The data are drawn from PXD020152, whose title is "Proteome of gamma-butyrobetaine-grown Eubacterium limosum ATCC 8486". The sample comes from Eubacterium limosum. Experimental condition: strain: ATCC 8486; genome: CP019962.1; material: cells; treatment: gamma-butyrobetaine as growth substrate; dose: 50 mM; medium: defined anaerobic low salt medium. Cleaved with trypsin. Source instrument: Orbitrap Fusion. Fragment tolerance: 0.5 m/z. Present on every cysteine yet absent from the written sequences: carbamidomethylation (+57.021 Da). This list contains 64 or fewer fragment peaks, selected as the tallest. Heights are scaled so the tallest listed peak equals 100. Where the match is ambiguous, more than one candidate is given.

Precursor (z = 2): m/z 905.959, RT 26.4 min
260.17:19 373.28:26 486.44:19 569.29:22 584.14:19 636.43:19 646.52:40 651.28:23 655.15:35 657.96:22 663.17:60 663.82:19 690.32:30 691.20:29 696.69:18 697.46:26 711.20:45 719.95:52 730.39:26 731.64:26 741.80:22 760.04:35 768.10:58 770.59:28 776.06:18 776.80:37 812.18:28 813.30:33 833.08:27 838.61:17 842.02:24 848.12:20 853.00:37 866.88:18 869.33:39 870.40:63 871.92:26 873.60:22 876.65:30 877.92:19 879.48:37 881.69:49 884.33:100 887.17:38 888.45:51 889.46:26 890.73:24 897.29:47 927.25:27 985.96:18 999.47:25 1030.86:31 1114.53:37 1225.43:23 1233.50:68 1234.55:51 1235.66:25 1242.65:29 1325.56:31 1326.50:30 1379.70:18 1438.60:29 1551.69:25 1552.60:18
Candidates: {"GLTCHQDDANNVIIIK": "99%"}
Molecular formula: C76H127N23O26S
Monoisotopic mass: 1809.9043 Da
Explained intensity: 36%
Bond coverage: 11 of 15
Ion assignments: 260.17 y2, 373.28 y3, 486.44 y4, 569.29 b5, 663.17 b12++, 690.32 y12++, 719.95 b13++, 770.59 y13++, 812.18 b7, 813.30 y7, 833.08 b15++, 884.33 y8, 927.25 b8, 999.47 y9, 1114.53 y10, 1225.43 y11-NH3, 1242.65 y11, 1325.56 b12, 1326.50 b12 isotope, 1379.70 y12, 1438.60 b13, 1551.69 b14, 1552.60 b14 isotope